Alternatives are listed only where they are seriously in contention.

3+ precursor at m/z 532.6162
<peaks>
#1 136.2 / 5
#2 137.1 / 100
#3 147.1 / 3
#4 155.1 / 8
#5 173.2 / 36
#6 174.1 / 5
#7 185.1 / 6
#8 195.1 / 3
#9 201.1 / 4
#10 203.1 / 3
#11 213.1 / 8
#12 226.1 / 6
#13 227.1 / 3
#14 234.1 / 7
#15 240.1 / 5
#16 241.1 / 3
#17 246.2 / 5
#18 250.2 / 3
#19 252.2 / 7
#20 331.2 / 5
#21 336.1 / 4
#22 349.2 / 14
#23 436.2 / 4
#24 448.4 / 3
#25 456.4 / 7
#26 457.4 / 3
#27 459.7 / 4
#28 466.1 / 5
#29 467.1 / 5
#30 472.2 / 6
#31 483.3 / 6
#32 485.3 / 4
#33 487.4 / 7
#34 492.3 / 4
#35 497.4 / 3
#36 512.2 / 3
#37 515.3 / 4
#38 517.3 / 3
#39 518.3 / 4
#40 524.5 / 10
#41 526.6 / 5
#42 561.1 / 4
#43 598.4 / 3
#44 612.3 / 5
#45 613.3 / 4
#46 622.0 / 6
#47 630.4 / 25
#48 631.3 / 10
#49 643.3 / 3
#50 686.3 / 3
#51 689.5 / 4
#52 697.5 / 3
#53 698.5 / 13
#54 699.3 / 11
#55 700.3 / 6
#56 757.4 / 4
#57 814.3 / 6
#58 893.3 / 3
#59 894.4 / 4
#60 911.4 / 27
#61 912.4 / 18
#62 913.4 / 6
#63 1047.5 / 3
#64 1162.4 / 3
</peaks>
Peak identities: y(1) = 155.1 | y(2) = 226.1 | y(4) = 483.3 | y(5) = 612.3 | y(6) = 699.3 | y(7) = 814.3 | y(8) = 911.4 | y(8) 2+ = 456.4 | y(9) = 1047.5 | y(9) 2+ = 524.5 | y(11) 2+ = 630.4 | y(12) 2+ = 698.5 | b(2) = 201.1 | y(1)-H2O = 137.1 | y(8)-NH3 = 894.4 | a(2) = 173.2 | y(6) iso1 = 700.3 | y(8) iso1 = 912.4
Candidates: {"SLK[+8.0142]PDK[+8.0142]PDSEEQAK[+8.0142]": "firm, 99%"}
Mods: a heavy SILAC label on K3, a heavy SILAC label on K6 and a heavy SILAC label on K14 | Chemical formula: C48[13C]18H110N12[15N]6O26 | Calculated mass: 1594.8265 Da | Intensity explained: 58% | From protein: Alpha-catulin (CTNNAL1, Q9UBT7) | Species: Homo sapiens | Measured neutral mass: 1594.827 Da

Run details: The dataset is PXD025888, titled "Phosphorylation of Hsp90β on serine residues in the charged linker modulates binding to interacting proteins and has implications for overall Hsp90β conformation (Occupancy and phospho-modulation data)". Biological source: Homo sapiens. Instrument used: Orbitrap Fusion. Fragments were measured at unit resolution, so match them within 0.5 m/z.